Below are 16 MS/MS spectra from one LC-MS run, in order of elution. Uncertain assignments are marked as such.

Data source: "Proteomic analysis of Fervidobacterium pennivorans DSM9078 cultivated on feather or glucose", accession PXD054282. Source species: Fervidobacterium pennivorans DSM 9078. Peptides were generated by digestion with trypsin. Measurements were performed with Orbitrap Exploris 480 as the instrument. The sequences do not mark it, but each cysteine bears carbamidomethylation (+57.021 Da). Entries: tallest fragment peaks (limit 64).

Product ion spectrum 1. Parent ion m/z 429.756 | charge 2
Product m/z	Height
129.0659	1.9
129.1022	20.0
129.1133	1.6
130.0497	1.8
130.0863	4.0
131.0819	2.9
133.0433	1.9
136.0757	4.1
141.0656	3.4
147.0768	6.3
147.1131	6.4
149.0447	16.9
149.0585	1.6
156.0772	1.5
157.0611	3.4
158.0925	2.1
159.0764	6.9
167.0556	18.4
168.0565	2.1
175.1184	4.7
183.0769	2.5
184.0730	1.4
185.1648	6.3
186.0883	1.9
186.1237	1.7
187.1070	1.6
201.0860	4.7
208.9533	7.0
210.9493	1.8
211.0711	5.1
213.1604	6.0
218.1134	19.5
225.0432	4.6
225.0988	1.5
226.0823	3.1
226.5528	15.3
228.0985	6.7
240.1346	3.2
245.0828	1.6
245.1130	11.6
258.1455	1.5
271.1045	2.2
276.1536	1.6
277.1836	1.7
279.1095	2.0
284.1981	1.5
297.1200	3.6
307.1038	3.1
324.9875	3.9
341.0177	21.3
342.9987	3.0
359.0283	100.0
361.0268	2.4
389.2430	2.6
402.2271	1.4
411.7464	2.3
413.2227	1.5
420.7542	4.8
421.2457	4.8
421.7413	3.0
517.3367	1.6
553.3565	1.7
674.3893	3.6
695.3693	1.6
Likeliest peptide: not identified

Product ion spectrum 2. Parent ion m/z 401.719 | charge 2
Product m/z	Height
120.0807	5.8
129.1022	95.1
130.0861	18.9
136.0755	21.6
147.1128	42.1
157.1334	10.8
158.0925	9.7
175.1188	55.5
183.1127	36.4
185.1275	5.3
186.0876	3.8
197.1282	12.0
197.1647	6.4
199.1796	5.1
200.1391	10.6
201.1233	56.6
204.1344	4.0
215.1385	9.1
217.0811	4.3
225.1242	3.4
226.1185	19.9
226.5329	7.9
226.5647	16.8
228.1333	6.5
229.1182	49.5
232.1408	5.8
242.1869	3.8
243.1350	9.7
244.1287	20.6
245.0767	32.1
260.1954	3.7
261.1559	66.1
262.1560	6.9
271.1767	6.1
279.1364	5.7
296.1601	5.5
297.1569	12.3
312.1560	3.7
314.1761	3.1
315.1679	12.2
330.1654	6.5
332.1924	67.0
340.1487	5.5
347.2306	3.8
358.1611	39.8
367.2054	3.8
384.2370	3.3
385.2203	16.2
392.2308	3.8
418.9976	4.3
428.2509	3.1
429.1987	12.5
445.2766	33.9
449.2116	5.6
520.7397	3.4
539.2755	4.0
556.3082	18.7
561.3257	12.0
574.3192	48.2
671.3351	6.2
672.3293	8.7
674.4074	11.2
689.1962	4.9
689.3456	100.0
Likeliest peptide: LDEIANK [0.98]
Modifications: none | Molecular formula: C34H59N9O13 | Intensity explained: 69% | Bonds covered: 6 of 6 | Taxon: Fervidobacterium pennivorans
Ions assigned:
147.11: y1
261.16: y2
332.19: y3
445.28: y4
574.32: y5
689.35: y6
229.12: b2
358.16: b3
129.10: y1-18
130.09: y1-17
244.13: y2-17
315.17: y3-17
428.25: y4-17
556.31: y5-18
671.34: y6-18
340.15: b3-18
201.12: a2
330.17: a3
157.13: internal IA-28
158.09: internal AN-28
185.13: internal IA
186.09: internal AN
215.14: internal EI-28
217.08: internal DE-28
225.12: internal EI-18
243.14: internal EI
245.08: internal DE
429.20: internal DEIA

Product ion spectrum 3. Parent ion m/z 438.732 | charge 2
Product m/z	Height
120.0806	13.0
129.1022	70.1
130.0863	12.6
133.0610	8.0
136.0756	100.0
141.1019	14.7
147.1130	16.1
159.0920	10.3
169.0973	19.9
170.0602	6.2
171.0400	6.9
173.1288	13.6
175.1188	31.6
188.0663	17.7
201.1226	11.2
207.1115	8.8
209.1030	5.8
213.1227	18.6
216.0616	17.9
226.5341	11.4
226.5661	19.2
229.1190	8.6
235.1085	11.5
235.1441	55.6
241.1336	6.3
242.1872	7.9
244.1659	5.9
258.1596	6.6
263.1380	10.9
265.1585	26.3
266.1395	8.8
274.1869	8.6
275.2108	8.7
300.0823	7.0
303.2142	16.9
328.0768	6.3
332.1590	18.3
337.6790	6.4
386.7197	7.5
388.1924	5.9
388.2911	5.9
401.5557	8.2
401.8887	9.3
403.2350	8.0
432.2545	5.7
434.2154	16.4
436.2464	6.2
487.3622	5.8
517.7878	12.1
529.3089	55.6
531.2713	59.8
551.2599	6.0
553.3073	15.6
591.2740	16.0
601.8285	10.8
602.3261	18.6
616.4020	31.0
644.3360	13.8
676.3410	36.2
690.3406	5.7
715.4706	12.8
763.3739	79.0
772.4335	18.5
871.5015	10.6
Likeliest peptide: unidentified
A peptide near this m/z would explain some peaks: IPAYVKDPEKR [z=3] - y1 175.12, y2 303.21, y3 432.25, y4 529.31, y5 644.34, y6 772.43, y7 871.50

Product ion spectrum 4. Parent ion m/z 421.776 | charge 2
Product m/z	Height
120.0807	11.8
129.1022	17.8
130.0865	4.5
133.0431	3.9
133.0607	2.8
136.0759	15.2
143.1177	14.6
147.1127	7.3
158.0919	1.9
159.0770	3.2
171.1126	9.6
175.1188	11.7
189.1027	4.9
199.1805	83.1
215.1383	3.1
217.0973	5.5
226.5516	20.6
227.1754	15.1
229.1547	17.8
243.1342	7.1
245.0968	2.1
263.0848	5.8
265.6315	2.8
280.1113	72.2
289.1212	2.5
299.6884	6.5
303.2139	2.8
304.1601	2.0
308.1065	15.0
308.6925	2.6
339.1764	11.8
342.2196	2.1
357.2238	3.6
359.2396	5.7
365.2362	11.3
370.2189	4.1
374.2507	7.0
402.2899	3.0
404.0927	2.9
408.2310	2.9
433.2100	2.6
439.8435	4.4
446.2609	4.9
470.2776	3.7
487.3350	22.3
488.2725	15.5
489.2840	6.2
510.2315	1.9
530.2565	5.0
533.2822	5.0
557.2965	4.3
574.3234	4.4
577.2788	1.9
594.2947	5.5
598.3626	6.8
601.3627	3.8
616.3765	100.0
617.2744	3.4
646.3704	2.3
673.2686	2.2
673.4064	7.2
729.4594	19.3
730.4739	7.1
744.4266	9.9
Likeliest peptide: LIELARK [0.50] or ILEIARK [0.50]
Leucine and isoleucine cannot be told apart here.
Ions assigned for the first candidate:
147.11: y1
303.21: y2
374.25: y3
487.34: y4
616.38: y5
308.69: y5^2
729.46: y6
365.24: y6^2
227.18: b2
129.10: y1-18
130.09: y1-17
357.22: y3-17
598.36: y5-18
299.69: y5-18^2
199.18: a2
215.14: internal IE-28
243.13: internal IE

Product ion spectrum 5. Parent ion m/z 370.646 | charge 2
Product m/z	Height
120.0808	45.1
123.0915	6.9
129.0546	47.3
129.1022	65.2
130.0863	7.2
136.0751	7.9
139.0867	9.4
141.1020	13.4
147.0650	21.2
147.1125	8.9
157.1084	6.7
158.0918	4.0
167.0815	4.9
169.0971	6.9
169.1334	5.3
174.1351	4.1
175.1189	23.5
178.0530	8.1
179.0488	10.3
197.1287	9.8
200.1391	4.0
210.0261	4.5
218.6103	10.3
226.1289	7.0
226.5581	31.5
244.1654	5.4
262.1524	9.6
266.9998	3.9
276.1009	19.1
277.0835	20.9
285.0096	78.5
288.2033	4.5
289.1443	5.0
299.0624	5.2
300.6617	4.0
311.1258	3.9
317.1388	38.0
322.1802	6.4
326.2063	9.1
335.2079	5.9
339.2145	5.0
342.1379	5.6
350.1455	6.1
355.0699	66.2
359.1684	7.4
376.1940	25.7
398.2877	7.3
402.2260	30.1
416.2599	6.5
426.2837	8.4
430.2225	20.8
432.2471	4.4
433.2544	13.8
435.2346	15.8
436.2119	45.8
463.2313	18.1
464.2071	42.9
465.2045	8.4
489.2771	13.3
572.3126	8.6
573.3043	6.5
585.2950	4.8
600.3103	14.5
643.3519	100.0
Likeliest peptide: no peptide assigned

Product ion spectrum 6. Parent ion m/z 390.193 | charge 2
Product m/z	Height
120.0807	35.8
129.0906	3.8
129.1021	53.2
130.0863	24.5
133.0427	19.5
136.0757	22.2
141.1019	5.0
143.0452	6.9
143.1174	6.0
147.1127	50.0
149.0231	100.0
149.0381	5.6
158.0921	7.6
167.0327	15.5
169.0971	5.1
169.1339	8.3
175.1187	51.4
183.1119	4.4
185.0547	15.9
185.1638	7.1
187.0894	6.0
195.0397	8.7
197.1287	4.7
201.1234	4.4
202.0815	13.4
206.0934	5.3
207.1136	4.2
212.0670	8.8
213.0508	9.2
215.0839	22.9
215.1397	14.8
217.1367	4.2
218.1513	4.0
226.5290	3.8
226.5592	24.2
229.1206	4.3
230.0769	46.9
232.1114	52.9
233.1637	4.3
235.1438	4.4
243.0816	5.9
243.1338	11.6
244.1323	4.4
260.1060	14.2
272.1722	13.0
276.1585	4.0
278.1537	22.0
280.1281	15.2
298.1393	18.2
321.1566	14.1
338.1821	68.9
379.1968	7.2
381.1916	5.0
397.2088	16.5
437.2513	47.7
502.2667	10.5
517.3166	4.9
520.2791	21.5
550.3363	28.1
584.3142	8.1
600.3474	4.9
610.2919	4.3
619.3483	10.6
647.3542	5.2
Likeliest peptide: unidentified

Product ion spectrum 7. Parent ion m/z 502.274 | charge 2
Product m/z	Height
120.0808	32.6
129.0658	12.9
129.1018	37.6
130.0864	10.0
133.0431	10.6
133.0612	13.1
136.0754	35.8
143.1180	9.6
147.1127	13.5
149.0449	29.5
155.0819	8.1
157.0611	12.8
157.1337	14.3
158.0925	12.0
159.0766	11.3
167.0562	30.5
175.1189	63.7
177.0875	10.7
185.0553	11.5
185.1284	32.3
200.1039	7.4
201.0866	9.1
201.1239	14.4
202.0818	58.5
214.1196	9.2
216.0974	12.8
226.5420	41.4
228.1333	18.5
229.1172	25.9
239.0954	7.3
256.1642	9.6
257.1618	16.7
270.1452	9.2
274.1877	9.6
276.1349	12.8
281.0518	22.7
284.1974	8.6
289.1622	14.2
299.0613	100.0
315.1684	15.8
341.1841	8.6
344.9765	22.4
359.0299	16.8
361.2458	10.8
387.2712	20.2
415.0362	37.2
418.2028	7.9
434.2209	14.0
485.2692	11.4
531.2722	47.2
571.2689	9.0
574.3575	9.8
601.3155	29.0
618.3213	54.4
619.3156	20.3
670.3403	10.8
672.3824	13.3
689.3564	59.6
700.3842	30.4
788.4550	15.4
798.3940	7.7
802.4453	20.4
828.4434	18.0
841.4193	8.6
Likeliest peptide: TNDVNVTLK [0.60]
Ions assigned:
147.11: y1
361.25: y3
574.36: y5
788.46: y7
216.10: b2
129.10: y1-18
130.09: y1-17

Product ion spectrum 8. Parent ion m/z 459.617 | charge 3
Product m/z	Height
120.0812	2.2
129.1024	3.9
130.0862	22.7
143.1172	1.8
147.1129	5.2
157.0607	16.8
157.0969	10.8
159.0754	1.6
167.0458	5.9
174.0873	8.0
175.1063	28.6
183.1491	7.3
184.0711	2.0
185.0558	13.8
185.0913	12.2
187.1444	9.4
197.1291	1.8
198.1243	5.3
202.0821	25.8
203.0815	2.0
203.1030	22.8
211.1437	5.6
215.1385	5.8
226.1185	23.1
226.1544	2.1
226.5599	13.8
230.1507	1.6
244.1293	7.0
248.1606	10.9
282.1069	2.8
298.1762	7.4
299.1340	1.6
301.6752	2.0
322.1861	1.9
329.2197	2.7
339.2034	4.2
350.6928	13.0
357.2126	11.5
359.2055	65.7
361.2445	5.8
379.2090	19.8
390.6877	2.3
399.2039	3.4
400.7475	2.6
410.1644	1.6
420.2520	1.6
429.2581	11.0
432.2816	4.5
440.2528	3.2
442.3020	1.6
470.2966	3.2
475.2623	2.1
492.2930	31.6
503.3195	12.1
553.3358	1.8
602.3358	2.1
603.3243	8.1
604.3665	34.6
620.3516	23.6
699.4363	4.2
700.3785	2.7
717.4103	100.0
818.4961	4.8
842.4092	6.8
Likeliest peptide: no peptide assigned

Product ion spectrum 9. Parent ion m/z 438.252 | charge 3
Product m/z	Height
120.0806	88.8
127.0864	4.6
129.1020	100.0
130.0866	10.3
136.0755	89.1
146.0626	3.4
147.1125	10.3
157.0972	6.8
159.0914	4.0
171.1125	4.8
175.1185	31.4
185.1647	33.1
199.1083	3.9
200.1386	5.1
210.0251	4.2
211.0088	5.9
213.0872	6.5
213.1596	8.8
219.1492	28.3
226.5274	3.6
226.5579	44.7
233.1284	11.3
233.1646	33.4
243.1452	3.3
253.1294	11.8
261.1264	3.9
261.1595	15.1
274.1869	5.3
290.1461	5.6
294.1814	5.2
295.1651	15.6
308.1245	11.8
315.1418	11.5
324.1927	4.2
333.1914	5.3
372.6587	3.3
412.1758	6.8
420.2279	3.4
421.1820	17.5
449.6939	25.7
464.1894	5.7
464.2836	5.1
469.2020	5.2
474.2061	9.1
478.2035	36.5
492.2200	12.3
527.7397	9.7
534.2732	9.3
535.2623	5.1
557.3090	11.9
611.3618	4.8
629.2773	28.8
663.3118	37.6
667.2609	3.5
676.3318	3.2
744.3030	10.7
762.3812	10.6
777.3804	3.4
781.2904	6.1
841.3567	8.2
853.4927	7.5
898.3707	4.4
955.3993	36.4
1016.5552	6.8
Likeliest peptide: AKPYNKFGLFK [0.90]
Modifications: none | Molecular formula: C65H97N15O14 | Intensity explained: 36% | Bonds covered: 7 of 10 | Taxon: Fervidobacterium pennivorans
Ions assigned:
147.11: y1
294.18: y2
464.28: y4
611.36: y5
853.49: y7
1016.56: y8
557.31: y9^2
200.14: b2
129.10: y1-18
130.09: y1-17
333.19: internal KFG
120.08: imm F
136.08: imm Y

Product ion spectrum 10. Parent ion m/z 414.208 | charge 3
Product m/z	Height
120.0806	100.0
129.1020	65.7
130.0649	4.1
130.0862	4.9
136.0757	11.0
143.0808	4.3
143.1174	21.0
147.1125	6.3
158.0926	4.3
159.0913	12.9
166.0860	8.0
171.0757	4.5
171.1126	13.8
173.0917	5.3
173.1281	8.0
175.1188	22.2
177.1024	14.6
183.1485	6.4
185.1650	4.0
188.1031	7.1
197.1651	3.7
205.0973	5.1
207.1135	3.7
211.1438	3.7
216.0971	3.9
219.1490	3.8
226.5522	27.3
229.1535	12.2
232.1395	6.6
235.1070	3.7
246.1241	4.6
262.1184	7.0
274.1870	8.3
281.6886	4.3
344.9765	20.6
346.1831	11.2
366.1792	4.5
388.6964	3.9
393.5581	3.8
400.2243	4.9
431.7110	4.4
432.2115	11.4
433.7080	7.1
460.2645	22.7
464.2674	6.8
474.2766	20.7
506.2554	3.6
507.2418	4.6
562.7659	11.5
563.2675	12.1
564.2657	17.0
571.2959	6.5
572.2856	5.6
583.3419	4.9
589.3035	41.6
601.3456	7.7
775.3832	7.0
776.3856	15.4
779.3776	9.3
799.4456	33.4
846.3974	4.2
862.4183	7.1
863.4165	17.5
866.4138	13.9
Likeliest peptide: no peptide assigned
A peptide near this m/z would explain some peaks: LGGFSWDKNGR [z=3] - b2 171.11, y1 175.12, y2 232.14, y3 346.18, y4 474.28, y5 589.30, y6 775.38, y7 862.42

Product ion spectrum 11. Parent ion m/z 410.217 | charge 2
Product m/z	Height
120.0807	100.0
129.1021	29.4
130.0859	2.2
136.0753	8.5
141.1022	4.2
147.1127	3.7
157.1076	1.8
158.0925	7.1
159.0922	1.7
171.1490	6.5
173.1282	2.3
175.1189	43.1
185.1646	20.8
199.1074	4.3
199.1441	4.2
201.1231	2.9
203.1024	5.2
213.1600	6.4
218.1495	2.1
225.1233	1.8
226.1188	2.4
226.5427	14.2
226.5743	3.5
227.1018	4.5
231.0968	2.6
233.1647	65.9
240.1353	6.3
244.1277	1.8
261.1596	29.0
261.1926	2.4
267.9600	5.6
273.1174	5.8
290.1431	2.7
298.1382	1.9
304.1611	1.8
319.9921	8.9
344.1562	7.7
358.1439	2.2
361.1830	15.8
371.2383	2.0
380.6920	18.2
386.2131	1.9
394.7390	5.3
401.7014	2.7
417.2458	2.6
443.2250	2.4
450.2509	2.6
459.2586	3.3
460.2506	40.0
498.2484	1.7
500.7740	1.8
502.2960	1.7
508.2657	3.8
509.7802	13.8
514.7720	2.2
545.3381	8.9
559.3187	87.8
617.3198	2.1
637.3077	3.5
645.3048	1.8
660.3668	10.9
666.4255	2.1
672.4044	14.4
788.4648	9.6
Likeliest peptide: none found

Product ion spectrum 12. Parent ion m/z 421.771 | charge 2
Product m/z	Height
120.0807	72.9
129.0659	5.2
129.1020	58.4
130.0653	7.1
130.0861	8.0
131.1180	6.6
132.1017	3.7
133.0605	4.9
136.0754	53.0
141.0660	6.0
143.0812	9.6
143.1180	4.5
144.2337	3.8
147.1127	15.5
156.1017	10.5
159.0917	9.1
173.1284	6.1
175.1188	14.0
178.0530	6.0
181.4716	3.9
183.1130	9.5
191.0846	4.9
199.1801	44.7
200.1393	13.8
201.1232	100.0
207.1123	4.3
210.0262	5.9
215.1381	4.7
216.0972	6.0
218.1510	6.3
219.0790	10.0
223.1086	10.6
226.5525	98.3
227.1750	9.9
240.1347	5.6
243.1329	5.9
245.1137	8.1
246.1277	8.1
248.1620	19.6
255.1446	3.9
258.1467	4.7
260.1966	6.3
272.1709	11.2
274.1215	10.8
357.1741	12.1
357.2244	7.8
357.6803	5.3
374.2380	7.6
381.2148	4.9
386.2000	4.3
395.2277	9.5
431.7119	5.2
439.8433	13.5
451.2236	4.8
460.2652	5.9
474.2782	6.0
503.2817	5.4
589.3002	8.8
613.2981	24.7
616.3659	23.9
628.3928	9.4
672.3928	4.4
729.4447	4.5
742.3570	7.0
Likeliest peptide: LILENLK [0.40] or LLIENIK [0.40] or ILLEVQK [0.05]
Ions assigned for the first candidate:
147.11: y1
260.20: y2
374.24: y3
503.28: y4
616.37: y5
729.44: y6
227.18: b2
129.10: y1-18
130.09: y1-17
199.18: a2

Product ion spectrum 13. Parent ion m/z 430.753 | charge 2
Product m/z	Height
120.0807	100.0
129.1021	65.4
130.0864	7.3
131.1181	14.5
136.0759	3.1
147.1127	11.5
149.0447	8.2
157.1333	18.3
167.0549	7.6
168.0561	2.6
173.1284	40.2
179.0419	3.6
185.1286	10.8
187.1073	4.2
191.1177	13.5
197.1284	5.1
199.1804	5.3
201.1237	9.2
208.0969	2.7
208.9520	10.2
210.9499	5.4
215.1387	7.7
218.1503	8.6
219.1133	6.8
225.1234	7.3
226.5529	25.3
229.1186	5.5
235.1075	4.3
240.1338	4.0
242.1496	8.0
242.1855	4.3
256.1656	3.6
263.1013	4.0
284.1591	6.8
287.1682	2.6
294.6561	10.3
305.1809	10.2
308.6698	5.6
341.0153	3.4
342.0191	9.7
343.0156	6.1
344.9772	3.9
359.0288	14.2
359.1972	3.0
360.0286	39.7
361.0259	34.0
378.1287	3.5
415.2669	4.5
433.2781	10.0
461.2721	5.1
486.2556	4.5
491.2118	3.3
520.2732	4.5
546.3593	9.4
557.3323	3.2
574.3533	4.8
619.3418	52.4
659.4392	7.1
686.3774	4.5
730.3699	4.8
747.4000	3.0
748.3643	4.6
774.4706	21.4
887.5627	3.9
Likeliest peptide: none found

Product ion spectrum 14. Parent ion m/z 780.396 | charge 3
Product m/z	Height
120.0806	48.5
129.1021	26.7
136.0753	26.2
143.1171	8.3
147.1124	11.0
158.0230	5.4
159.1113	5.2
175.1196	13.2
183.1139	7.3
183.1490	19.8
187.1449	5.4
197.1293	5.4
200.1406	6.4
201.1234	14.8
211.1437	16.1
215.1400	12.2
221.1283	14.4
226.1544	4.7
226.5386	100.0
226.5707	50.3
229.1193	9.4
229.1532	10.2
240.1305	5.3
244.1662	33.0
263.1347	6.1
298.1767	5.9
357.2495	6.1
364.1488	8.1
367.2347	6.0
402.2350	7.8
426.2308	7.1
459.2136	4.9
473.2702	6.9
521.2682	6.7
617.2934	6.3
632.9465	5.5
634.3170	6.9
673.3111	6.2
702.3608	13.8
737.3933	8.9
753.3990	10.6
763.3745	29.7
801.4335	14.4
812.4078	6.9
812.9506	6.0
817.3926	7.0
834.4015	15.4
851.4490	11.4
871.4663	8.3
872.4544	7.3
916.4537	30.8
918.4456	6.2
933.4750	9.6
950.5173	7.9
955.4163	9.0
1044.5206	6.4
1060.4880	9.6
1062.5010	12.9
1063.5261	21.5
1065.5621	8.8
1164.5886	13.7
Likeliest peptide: EVAKEYNVELTFDVDTELPK [0.99]
Modifications: none | Molecular formula: C105H163N23O37 | Intensity explained: 41% | Bonds covered: 12 of 19 | Taxon: Fervidobacterium pennivorans
Ions assigned:
147.11: y1
244.17: y2
357.25: y3
702.36: y6
801.43: y7
916.45: y8
1063.53: y9
1164.59: y10
753.40: y13^2
229.12: b2
834.40: b7
933.48: b8
1062.50: b9
129.10: y1-18
226.15: y2-18
918.45: b16-18^2
201.12: a2
364.15: internal TFD
120.08: imm F
136.08: imm Y

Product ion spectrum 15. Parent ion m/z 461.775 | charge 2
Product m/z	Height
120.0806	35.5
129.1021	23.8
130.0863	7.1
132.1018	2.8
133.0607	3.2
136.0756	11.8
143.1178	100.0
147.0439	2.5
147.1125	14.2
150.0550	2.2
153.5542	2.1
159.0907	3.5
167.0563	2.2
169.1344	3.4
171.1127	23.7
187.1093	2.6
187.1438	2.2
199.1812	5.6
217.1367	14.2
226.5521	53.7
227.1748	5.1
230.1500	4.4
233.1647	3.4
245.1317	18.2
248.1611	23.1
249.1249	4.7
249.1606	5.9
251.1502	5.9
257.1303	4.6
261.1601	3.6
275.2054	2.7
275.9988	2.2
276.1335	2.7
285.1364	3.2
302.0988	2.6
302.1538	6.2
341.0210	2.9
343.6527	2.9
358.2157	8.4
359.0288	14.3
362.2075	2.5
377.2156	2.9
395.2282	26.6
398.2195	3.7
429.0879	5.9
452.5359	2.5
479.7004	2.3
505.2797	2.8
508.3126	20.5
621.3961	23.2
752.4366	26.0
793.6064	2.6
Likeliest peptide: GLMLLFTK [0.90]
Modifications: none | Molecular formula: C44H75N9O10S | Intensity explained: 71% | Bonds covered: 6 of 7
Ions assigned:
147.11: y1
248.16: y2
395.23: y3
508.31: y4
621.40: y5
752.44: y6
171.11: b2
302.15: b3
129.10: y1-18
130.09: y1-17
230.15: y2-18
377.22: y3-18
143.12: a2
199.18: internal LL-28
217.14: internal LM-28
227.17: internal LL
233.16: internal LF-28
245.13: internal LM
249.12: internal FT
261.16: internal LF
358.22: internal LML
362.21: internal LFT
120.08: imm F

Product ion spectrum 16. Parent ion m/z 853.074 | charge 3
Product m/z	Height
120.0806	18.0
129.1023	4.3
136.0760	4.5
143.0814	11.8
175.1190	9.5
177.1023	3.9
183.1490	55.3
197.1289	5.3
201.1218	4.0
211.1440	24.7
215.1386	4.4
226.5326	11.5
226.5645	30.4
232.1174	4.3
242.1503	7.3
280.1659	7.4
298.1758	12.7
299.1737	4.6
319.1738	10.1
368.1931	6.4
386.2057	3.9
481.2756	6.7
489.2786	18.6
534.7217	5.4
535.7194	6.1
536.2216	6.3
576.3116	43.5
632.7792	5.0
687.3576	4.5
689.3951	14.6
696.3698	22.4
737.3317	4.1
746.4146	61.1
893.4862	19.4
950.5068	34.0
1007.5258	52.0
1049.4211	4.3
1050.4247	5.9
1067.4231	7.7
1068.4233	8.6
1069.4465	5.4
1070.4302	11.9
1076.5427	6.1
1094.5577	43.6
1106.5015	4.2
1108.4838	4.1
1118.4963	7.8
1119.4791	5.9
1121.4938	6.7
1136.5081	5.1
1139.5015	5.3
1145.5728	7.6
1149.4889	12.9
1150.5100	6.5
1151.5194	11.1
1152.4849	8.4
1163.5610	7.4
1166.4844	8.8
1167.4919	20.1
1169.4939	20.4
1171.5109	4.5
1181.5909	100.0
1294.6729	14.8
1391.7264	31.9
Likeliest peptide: not identified